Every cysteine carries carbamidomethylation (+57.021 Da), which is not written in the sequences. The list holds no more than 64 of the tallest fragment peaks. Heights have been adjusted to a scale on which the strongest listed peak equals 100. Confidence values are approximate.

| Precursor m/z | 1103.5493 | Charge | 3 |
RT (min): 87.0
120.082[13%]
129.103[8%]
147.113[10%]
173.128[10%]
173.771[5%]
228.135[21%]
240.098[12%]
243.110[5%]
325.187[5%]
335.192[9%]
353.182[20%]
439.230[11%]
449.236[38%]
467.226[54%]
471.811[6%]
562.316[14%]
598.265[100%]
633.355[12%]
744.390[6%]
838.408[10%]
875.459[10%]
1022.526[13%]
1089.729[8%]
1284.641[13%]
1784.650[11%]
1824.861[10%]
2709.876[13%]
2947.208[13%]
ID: (-17.03)-QQLNMIEEGKQNSSLASLANFFNQAINSTK [90%]
Molecular formula: C142H226N40O49S
Calculated monoisotopic mass: 3307.6143 Da
Stretches of unproven order: Q1-Q2, I6-F21, N23-Q24, S28-T29
Peaks accounted for: 120.082 -> F immonium; 129.103 -> y1-H2O; 147.113 -> y1; 228.135 -> internal LN; 240.098 -> b2; 243.110 -> internal QN; 325.187 -> a3; 335.192 -> y3; 353.182 -> b3; 439.230 -> a4; 449.236 -> y4; 467.226 -> b4; 562.316 -> y5; 598.265 -> b5; 633.355 -> y6; 744.390 -> y7-NH3; 875.459 -> y8; 1022.526 -> y9

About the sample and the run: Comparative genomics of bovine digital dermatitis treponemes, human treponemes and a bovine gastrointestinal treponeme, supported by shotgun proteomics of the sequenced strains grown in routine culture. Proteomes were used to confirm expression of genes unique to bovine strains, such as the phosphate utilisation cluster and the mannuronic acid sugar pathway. Sample details: material: cell pellet. The digesting enzyme was trypsin. Instrument used: Q Exactive.